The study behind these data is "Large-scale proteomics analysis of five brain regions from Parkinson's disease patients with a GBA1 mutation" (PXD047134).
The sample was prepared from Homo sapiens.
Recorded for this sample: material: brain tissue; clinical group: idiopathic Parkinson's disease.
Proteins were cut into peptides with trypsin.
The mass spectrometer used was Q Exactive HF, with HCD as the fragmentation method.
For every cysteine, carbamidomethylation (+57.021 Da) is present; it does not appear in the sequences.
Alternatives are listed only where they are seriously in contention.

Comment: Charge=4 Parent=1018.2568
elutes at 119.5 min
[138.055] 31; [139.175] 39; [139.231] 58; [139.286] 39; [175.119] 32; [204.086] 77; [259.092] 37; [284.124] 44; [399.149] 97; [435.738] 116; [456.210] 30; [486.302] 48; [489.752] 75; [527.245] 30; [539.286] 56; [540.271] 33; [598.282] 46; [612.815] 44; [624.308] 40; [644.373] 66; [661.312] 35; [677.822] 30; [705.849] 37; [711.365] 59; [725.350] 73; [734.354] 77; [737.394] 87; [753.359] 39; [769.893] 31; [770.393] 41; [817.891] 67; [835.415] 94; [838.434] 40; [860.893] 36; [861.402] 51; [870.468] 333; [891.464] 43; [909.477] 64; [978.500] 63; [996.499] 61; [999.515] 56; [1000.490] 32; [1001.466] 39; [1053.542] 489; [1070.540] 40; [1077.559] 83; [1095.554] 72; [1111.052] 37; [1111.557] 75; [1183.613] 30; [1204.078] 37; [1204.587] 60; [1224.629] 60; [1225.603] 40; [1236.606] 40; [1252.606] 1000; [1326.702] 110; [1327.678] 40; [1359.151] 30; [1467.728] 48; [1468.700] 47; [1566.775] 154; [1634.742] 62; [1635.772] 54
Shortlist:
1. LQHSSALTASVEEGGVPGEDPSSRPATPELAEPESAPTLR (prob. 99%)
PTMs: none | Chemical formula: C172H277N49O65 | Theoretical neutral mass: 4068.9876 Da | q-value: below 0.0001 | Protein's organism: Homo sapiens | Measured neutral mass: 4068.998 Da
Identified fragments: 175.119 y1, 259.092 EE internal, 284.124 PGE internal, 399.149 PGED internal, 435.738 y8^2, 486.302 y4, 489.752 b10-H2O^2, 539.286 b11-H2O^2, 612.815 b12^2, 624.308 b6, 644.373 y6, 705.849 b14^2, 725.350 b15-H2O^2, 734.354 b15^2, 737.394 b7, 835.415 y24^3, 838.434 b8, 870.468 y8, 891.464 b9-H2O, 909.477 b9, 978.500 b10-H2O, 996.499 b10, 999.515 y9, 1053.542 y20^2, 1070.540 y10, 1077.559 b11-H2O, 1111.052 y21^2, 1111.557 y21^2 isotope, 1183.613 y11, 1204.078 y23^2, 1204.587 y23^2 isotope, 1224.629 b12, 1236.606 b25-NH3^2, 1252.606 y24^2, 1359.151 y27^2, 1467.728 b15, 1566.775 b16